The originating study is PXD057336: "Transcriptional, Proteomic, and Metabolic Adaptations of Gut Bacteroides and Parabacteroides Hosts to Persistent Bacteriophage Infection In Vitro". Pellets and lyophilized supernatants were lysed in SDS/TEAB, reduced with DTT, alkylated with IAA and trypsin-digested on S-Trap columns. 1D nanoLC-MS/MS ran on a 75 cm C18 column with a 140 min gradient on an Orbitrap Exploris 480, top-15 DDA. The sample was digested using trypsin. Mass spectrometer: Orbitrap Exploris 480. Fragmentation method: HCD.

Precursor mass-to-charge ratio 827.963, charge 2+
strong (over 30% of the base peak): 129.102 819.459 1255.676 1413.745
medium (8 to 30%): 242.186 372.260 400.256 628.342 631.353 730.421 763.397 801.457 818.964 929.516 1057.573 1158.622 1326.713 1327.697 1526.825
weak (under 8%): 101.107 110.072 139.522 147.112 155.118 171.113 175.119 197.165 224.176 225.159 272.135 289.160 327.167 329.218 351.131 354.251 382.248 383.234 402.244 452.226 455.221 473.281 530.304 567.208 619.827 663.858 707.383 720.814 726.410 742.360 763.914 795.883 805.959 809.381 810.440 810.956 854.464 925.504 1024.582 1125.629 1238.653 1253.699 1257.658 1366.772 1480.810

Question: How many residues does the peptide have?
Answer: 16 amino acid residues.

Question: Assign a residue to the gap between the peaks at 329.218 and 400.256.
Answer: The gap comes to 71.038. The residue that fits is alanine (A), residue mass 71.037.

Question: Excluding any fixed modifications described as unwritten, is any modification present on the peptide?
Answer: No reportable modification.

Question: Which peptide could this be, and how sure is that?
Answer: KLSAPTQQAVTGALNR (0.99)

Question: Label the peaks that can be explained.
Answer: {"175.12": "y1+", "289.16": "y2+", "402.24": "y3+", "473.28": "y4+", "530.30": "y5+", "631.35": "y6+", "730.42": "y7+", "801.46": "y8+", "929.52": "y9+", "1057.57": "y10+", "1158.62": "y11+", "1255.68": "y12+", "628.34": "y12++", "1326.71": "y13+", "663.86": "y13++", "1413.75": "y14+", "707.38": "y14++", "1526.83": "y15+", "763.91": "y15++", "242.19": "b2+", "329.22": "b3+", "400.26": "b4+", "726.41": "b7+", "854.46": "b8+", "925.50": "b9+", "1024.58": "b10+", "1125.63": "b11+", "1366.77": "b14+", "1480.81": "b15+", "272.14": "y2-NH3+", "1238.65": "y12-NH3+", "619.83": "y12-NH3++", "224.18": "b2-H2O+", "225.16": "b2-NH3+", "382.25": "b4-H2O+", "101.11": "a1+", "372.26": "a4+", "818.96": "precursor-H2O++", "819.46": "precursor-NH3++", "171.11": "internal AV", "327.17": "internal PTQ", "455.22": "internal PTQQ"}

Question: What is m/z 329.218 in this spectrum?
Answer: The ion observed at m/z 329.218 is b3+. It represents the first 3 residues (KLS), charge 1+.

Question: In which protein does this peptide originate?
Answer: VWA containing CoxE family protein (BT_3910, Q8A0W1, Bacteroides thetaiotaomicron), residues 136 to 151 (shared; other genes: 6).

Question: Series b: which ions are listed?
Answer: b2, b3, b4, b7, b8, b9, b10, b11, b14 and b15.

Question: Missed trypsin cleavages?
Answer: 1; cleavage was missed after K1.